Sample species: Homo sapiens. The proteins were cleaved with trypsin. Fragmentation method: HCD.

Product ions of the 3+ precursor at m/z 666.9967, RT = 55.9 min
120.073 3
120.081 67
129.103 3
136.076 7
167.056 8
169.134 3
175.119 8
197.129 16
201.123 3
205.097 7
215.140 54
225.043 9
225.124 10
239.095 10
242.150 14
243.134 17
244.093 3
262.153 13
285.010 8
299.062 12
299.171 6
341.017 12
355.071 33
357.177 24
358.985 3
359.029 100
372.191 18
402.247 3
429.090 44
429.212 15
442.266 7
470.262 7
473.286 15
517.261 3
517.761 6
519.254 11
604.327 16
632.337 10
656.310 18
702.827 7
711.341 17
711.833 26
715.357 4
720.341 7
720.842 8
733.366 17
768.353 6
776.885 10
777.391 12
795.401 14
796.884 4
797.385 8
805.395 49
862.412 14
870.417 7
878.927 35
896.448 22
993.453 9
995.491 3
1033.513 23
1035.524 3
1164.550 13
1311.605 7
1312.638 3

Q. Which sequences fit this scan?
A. ELFGLQFMHTYIQESR
ID confidence: 0.99

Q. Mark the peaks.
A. y1 175.119, y2 262.153, y4 519.254, y5 632.337, y6 795.401, y7 896.448, y8 1033.513, y8++ 517.261, y9 1164.550, y10 1311.605, y10++ 656.310, y11++ 720.341, y12++ 776.885, y13++ 805.395, y14++ 878.927, b2 243.134, y6-H2O 777.391, y11-H2O++ 711.341, y11-NH3++ 711.833, y13-NH3++ 796.884, y14-NH3++ 870.417, b2-H2O 225.124, b3-H2O 372.191, b4-H2O 429.212, a2 215.140, int FG 205.097, int LQ 242.150, int GLQ 299.171, immonium F 120.081, immonium Y 136.076, y11++ M+1 720.842